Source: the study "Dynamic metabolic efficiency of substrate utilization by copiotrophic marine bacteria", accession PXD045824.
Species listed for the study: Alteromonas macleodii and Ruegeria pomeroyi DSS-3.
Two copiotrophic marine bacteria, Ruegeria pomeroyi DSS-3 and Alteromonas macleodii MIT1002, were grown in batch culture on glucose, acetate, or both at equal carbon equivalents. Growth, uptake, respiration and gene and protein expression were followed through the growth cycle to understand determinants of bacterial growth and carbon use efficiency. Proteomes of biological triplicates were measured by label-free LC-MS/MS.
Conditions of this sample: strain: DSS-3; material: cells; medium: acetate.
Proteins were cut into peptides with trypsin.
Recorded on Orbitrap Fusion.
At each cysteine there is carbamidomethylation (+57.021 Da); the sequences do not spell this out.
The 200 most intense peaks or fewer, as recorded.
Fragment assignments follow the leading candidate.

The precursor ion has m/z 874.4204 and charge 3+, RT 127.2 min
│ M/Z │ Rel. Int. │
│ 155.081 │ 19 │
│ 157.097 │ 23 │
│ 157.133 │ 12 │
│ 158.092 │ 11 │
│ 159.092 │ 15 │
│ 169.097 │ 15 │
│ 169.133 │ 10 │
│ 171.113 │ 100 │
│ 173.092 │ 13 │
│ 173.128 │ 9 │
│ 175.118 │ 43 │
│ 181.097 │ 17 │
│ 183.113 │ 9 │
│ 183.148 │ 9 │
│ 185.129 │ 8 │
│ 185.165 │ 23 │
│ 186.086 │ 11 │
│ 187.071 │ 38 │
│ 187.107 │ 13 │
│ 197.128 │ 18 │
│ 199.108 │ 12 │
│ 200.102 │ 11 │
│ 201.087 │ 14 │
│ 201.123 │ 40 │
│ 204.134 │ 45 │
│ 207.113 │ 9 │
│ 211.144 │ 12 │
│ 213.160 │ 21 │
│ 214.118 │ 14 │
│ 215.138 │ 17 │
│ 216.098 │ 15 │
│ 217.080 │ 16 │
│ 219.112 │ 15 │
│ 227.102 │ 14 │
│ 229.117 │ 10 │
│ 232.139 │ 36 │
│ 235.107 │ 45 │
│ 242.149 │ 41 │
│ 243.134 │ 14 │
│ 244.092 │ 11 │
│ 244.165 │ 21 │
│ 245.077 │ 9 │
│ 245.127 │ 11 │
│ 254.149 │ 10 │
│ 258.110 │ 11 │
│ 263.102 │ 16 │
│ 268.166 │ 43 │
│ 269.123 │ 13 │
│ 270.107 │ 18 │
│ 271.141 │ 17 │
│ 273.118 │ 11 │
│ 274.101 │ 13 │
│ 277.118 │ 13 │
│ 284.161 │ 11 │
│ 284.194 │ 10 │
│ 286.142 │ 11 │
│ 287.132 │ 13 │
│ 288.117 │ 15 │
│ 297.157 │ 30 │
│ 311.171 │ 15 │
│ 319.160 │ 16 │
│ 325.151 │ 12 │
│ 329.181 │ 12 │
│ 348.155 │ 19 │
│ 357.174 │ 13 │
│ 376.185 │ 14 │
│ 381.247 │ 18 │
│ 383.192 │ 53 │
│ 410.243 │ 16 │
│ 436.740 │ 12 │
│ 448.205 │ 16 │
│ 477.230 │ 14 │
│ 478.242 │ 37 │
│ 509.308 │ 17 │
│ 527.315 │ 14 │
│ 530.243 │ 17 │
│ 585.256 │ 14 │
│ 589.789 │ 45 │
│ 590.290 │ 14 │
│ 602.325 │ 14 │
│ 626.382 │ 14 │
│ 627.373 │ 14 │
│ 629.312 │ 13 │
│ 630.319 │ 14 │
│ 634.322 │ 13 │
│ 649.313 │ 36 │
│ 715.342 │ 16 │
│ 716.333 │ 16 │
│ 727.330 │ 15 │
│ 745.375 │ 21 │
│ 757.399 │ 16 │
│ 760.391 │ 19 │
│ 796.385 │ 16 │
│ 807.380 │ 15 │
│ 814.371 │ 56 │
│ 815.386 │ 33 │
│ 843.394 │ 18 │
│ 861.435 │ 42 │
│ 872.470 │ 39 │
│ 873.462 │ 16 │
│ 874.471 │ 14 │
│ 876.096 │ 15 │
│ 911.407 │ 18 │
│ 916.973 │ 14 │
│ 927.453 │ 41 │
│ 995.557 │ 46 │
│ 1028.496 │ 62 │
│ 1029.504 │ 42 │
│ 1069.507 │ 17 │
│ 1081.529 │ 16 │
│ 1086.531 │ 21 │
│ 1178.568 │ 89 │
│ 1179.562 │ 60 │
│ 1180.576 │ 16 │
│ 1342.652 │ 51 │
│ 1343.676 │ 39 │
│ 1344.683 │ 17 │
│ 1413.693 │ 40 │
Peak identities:
y2 +GK: 204.134
y3 +D: 319.160
y4 +E: 448.205
y5 +H: 585.256
y7 +AA: 727.330
y8 +S: 814.371
y9 +I: 927.453
y10 +T: 1028.496
y14: 1342.652
y15 +A: 1413.693
y17^2+ +EA: 807.380
b2 +GL: 171.113
b3 +A: 242.149
b4 +D: 357.174
y2-NH3: 187.107
y13-H2O^2+: 634.322
b9-H2O: 843.394
a4: 329.181
internal-AGG: 186.086
internal-AAG: 200.102
internal-GGT: 216.098
internal-QAA: 271.141
internal-ADS: 274.101
internal-AGGT: 287.132
internal-AFE: 348.155
y10 isotope: 1029.504
Putative IDs:
1. GLADSFQAAFEAAGGTVTISAAHEDGK	almost certain
Elemental formula: C113H173N31O41 | Cleavages seen: 14 of 26 | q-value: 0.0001 | Source protein: Branched-chain amino acid ABC transporter, periplasmic substrate-binding protein (SPO1939, Q5LS31) | Protein positions: 181-207 | Protein's organism: Ruegeria pomeroyi